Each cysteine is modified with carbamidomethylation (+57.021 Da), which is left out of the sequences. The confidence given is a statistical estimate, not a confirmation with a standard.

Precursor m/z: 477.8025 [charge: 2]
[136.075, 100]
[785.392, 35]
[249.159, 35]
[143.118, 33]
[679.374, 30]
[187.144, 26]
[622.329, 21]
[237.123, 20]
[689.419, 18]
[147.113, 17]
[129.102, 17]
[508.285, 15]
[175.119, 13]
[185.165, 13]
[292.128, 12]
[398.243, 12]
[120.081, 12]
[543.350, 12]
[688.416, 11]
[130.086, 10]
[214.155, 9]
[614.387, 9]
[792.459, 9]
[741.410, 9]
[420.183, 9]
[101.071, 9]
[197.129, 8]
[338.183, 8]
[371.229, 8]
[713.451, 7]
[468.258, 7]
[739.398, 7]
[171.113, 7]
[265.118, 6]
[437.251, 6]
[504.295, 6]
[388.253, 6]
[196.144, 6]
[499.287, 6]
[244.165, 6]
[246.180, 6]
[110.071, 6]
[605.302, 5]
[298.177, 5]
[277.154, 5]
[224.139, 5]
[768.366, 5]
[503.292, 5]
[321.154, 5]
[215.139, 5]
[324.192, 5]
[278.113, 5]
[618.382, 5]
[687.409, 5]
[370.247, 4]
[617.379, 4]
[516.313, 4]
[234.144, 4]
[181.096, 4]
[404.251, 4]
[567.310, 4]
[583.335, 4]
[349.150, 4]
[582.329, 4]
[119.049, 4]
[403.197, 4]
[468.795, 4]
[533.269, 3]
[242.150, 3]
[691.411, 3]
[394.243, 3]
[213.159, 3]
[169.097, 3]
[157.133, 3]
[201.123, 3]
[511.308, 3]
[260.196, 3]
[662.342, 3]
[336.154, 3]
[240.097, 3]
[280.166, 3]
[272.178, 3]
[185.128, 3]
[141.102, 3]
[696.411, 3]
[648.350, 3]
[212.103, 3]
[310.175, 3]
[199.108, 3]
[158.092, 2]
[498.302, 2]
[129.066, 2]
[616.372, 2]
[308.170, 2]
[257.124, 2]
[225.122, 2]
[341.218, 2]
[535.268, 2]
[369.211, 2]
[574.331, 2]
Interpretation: QLVAPTVVK (prob. 65%)
Precursor neutral mass: 953.590 Da
Fragment ions: 101.071 -> a1; 129.102 -> y1-H2O; 130.086 -> y1-NH3; 147.113 -> y1; 214.155 -> a2; 215.139 -> y4-NH3++; 224.139 -> b2-H2O; 225.122 -> b2-NH3; 242.150 -> b2; 246.180 -> y2; 272.178 -> y5++; 324.192 -> b3-NH3; 341.218 -> b3; 394.243 -> b4-H2O; 468.795 -> parent-H2O++; 543.350 -> y5; 614.387 -> y6; 691.411 -> b7-H2O; 713.451 -> y7

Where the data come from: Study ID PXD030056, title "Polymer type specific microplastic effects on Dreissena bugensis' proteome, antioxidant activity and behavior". The origin of the sample is Dreissena rostriformis bugensis. The sample: material: digestive gland. Proteins were subjected to digestion with trypsin. The peptides were measured on Q Exactive HF-X.